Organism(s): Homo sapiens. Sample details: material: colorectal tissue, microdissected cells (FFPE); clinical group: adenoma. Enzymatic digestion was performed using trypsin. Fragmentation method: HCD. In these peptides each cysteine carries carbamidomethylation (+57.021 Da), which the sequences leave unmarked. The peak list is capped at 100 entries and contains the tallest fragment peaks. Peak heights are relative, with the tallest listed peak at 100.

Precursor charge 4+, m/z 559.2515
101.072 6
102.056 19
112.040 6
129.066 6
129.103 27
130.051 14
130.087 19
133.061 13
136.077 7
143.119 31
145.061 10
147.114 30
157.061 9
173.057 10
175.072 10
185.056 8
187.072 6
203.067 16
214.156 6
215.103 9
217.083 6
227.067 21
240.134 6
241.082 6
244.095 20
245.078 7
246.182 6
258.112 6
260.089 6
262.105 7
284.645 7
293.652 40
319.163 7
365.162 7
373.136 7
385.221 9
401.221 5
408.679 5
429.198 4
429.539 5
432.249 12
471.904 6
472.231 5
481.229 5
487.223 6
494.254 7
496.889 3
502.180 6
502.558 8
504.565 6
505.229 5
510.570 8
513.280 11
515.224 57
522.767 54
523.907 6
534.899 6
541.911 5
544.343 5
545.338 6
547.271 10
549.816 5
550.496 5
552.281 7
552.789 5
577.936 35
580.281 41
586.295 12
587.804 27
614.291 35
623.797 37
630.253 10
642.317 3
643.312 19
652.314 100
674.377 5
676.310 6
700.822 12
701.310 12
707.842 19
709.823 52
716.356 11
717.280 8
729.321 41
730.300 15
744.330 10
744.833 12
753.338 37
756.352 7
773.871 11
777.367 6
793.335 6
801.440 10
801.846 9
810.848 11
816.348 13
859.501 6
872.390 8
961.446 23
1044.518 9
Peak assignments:
ion	m/z
y13^2+	652.314
b5	515.224
y10^2+	522.767
y14^2+	709.823
b7	729.321
y11^2+	580.281
y15^2+	753.338
y12^2+	623.797
b6	614.291
y1	147.114
y1-18	129.103
GGE internal	244.095
imm E	102.056
y1-17	130.087
DS internal	203.067
b8	816.348
a6	586.295
y14-18^2+	700.822
y14-17^2+	701.310
y15-17^2+	744.833
y16^2+	810.848
y15-18^2+	744.330
y7	801.440
a2	145.061
b2	173.057
DS-28 internal	175.072
y16-18^2+	801.846
y10	1044.518
VD internal	215.103
y15^3+	502.558
DS-18 internal	185.056
b15^2+	717.280
y9^2+	494.254
b7^2+	365.162
SN(deam)G internal	260.089
b5^2+	258.112
GE internal	187.072
y7^2+	401.221
b8^2+	408.679
Possible identities:
1. GDRGEVDSN(deam)GSDGGEASRGPWK (confidence 0.99)
Mods: deamidation on N9 | Elemental formula: C89H136N30O38 | Backbone bonds with an ion: 12 of 21 | From protein: Lysine-specific demethylase 3B (KDM3B, Q7LBC6) | Protein positions: 304-325 | Residues whose order the peaks leave open: G1-D2, R3-E5, G14-E15, A16-W21